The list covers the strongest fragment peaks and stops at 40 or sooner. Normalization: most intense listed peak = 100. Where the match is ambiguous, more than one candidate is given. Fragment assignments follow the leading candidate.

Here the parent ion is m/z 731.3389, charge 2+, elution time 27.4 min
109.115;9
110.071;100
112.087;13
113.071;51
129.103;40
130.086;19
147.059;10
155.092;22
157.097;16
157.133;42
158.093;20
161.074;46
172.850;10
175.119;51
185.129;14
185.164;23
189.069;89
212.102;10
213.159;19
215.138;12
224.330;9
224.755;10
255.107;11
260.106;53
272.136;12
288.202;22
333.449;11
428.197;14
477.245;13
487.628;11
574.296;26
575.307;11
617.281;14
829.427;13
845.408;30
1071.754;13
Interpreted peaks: 477.25 -> y4 | 574.30 -> y5 +P | 845.41 -> y8 +PSS | 189.07 -> b2 +GM | 260.11 -> b3 +A | 129.10 -> y1-H2O | 130.09 -> y1-NH3 | 161.07 -> a2
Candidate sequences:
  GMAIEDPSSPC(+71.04)GVK (tentative, 40%)
Observed mass: 1460.663 Da

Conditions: Proteolytic enzyme: trypsin. Precursor fragmentation: HCD.